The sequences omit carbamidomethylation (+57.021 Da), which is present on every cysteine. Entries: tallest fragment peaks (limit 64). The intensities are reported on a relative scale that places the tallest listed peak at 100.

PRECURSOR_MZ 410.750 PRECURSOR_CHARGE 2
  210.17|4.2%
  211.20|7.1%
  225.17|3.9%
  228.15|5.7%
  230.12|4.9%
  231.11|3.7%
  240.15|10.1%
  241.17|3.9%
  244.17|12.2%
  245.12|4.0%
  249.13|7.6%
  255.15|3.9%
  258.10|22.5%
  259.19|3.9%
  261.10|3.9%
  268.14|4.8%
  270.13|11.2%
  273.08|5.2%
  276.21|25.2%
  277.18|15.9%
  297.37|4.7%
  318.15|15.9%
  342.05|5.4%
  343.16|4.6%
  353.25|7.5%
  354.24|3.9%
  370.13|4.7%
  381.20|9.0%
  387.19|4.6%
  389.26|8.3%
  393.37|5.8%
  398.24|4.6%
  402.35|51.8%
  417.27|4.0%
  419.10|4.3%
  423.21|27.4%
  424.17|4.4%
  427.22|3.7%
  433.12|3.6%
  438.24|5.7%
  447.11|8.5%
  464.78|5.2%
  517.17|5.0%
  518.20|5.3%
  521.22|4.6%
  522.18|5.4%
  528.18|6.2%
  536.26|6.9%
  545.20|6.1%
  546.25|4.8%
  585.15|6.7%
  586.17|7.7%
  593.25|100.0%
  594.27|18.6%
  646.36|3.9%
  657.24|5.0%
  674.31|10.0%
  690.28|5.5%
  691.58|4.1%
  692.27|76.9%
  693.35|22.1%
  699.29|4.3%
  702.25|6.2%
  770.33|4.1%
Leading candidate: KVGLFEK (high, 99%)
Chemical formula: C39H65N9O10
Theoretical neutral mass: 819.4854 Da
Explained intensity: 52%
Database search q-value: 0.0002
From protein: Arginine transport ATP-binding protein ArtM (artM, P54537)
Position in protein: 123-129
Organism: Bacillus subtilis
Precursor neutral mass: 819.485 Da
Assigned peaks: [(210.17, "b2-H2O"), (228.15, "b2"), (258.10, "y2-H2O"), (268.14, "b3-NH3"), (276.21, "y2"), (381.20, "b4-NH3"), (398.24, "b4"), (423.21, "y3"), (424.17, "y3 13C"), (518.20, "y4-H2O"), (536.26, "y4"), (545.20, "b5"), (593.25, "y5"), (594.27, "y5 13C"), (674.31, "b6"), (692.27, "y6"), (693.35, "y6 13C")]

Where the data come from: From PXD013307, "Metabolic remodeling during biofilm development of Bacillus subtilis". organism=Bacillus subtilis subsp. subtilis NCIB 3610 = ATCC 6051 = DSM 10. Experimental condition: strain: NCIB 3610; material: pellicle biofilm cells; time: 28 h. Digested with trypsin. The fragmentation method was HCD. Fragment masses are of low resolution, good to about 0.5 m/z.